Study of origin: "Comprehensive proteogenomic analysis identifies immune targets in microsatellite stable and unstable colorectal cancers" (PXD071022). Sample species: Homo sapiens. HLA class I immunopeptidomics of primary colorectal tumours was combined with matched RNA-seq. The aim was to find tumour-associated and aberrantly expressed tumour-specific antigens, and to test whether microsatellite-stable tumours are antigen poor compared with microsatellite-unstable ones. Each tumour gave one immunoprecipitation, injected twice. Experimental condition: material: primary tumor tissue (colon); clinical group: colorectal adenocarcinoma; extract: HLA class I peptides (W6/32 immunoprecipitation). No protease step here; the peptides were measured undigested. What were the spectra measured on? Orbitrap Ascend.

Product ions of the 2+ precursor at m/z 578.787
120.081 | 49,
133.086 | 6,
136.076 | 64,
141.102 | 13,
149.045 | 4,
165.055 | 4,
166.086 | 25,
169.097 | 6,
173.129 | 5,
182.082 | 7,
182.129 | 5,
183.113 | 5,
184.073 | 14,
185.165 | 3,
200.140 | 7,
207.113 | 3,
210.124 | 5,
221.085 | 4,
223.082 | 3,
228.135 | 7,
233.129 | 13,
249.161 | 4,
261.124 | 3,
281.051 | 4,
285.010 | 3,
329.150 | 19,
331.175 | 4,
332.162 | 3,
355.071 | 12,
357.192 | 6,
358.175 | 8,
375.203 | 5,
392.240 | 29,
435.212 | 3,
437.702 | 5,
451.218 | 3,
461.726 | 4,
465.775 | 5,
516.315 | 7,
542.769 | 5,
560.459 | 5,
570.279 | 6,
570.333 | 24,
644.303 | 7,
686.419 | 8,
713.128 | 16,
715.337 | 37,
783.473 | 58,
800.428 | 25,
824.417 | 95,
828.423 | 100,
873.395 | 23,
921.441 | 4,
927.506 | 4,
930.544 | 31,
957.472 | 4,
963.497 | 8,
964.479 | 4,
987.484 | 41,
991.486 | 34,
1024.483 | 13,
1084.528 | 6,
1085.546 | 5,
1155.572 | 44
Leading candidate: RPMQMALYF (prob. 95%)
PTMs: none
Chemical formula: C53H81N13O12S2
Theoretical neutral mass: 1155.5569 Da
Bond coverage: 4 of 8
Organism: Homo sapiens
Residues whose order the peaks leave open: R1-M5
Peak identities:
ion	m/z
b7	828.423
immonium Y	136.076
immonium F	120.081
b6	715.337
b8	991.486
y1	166.086
a7	800.428
y2	329.150
b6²⁺	358.175
a8	963.497
b5	644.303
parent-NH3²⁺	570.279